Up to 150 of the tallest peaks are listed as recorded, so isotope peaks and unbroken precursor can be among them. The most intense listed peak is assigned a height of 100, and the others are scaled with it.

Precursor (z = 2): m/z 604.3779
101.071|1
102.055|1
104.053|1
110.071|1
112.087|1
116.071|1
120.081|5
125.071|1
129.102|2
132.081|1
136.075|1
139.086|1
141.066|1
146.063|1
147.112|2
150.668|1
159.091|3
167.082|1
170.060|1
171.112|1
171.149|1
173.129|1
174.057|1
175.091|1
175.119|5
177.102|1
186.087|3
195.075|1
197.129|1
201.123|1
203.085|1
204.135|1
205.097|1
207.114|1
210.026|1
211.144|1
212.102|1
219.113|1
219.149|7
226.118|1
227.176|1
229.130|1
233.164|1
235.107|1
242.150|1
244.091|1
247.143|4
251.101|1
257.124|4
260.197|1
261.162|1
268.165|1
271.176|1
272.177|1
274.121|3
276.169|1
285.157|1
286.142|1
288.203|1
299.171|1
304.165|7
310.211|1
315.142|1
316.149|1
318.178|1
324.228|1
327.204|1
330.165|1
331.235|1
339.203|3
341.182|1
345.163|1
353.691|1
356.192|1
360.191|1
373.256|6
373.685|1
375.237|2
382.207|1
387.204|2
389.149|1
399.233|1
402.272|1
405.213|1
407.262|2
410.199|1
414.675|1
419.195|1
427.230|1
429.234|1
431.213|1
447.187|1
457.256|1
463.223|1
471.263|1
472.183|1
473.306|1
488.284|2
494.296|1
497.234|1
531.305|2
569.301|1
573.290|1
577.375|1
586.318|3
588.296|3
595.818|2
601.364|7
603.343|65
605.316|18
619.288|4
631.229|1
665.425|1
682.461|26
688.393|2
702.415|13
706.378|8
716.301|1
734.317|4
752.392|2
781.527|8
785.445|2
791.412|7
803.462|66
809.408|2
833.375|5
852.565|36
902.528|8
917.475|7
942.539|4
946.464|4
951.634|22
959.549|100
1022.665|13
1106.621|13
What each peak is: 175.119 [y1] | 682.461 [y6] | 781.527 [y7] | 852.565 [y8] | 951.634 [y9] | 1022.665 [y10] | 186.087 [b2] | 257.124 [b3] | 356.192 [b4] | 427.230 [b5] | 410.199 [b5-NH3] | 229.130 [a3] | 399.233 [a5] | 242.150 [int(AAV)] | 268.165 [int(AVP)] | 310.211 [int(VPI)] | 324.228 [int(PII)] | 112.087 [imm. R-NH3]
Assignment: NAAVAVPIILAR
Certainty: 0.99
Mods: none | Theoretical neutral mass: 1206.7448 Da | Error: -3.0 ppm | Cleavages seen: 6 of 11 | Protein match: Histone deacetylase interacting domain-containing protein (PPAR00522_LOCUS20700, A0A7S0VM12) | Location: 483-494 | Stretches of unproven order: N1-A2, P7-A11
Likely co-fragmented peptide: VFGVTTLDVVR, 2+, precursor 603.35. Ions: 247.143 [b2] | 304.165 [b3] | 373.256 [y3] | 488.284 [y4] | 601.364 [y5] | 702.415 [y6] | 803.462 [y7] | 902.528 [y8] | 959.549 [y9] | 1106.621 [y10]

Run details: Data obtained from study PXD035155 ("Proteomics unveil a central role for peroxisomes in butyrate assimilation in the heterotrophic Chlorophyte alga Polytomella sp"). The biological source of the sample is Polytomella sp. SAG 198.80. Sample conditions: strain: SAG 198.80; material: cells; medium: HBP medium with butyrate (1 gC/L); time: exponential growth phase. Enzymatic digestion was performed using trypsin. Data acquired on Q Exactive HF.